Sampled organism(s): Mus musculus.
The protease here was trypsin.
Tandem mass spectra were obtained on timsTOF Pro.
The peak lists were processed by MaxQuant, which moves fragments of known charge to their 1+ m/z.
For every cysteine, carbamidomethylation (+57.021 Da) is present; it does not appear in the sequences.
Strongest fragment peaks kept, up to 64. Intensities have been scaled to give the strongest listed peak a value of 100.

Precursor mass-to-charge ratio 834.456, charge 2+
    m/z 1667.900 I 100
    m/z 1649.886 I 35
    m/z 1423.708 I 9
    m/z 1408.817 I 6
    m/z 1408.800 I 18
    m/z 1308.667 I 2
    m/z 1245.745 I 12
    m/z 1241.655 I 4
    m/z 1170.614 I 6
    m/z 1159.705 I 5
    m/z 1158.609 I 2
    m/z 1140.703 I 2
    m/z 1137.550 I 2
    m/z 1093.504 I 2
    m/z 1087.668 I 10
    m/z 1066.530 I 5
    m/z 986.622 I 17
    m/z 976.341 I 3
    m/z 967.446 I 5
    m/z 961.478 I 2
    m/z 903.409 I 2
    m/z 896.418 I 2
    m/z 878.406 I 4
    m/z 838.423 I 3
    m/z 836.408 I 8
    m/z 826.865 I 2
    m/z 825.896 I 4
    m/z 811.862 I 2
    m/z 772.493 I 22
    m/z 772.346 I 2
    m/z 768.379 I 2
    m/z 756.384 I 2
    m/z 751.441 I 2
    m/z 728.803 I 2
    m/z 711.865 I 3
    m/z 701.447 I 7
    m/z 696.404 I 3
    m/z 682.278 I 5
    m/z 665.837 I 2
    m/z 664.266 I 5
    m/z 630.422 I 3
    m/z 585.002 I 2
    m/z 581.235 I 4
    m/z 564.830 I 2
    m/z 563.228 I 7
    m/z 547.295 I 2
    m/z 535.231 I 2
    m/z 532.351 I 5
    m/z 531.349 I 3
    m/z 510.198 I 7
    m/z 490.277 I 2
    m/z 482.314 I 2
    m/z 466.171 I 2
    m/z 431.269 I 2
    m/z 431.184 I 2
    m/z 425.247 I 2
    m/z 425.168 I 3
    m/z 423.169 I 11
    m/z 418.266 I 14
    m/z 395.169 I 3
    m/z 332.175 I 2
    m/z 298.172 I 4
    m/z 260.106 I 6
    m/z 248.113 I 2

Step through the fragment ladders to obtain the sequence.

The uncharged mass of the precursor at m/z 834.456 (2+) is 1666.897 Da.

Take water plus a proton (19.018) as the start and read the y series from the C-terminus:
y(n) 418.266: +399.248 = a stretch of undetermined residues
y(n) 531.349: +113.083 = L/I
y(n) 630.422: +99.073 = V
y(n) 701.447: +71.025 = A
y(n) 772.493: +71.046 = A
y(n) 986.622: +214.129 = a gap that fits L/I + T (order open)
y(n) 1087.668: +101.046 = T
y(n) 1245.745: +158.077 = a gap that fits A + S, or G + T (order open)
y(n) 1408.800: +163.055 = Y
Mass difference, last y ion to MH+: 259.10 = a gap that fits C(+57.02) + V, or M + Q (order open)

b series read N-terminus first; origin at a proton (1.007):
b2 260.106: +259.099 = a gap that fits C(+57.02) + V, or M + Q (order open)
b3 423.169: +163.063 = Y
b4 510.198: +87.029 = S
b5 581.235: +71.037 = A
b6 682.278: +101.043 = T
b(n) 896.418: +214.140 = a gap that fits L/I + T (order open)
b(n) 967.446: +71.028 = A
b(n) 1137.550: +170.104 = a gap that fits A + V, or G + L/I (order open)

These singly charged ions give only part of the sequence: {259.099}YSAT{214.140}AAVL{399.248}. Read L as L or I.

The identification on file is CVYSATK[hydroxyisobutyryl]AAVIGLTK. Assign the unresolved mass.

The gap of 259.099 is C[Carbamidomethyl]V, calculated 259.099.
The gap of 214.140 is K[hydroxyisobutyryl], calculated 214.132.
The gap of 399.248 is GLTK, calculated 399.248.
The peptide's calculated mass is 1666.896 Da.

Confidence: fairly high, 90%
Fragment assignments:
418.266  y4
531.349  y5
630.422  y6
701.447  y7
772.493  y8
986.622  y9
1087.668  y10
1245.745  y12
1408.800  y13
260.106  b2
423.169  b3
510.198  b4
581.235  b5
682.278  b6
896.418  b7
967.446  b8
1137.550  b10
1140.703  y11-H2O
563.228  b5-H2O
664.266  b6-H2O
878.406  b7-H2O
395.169  a3
1667.900  precursor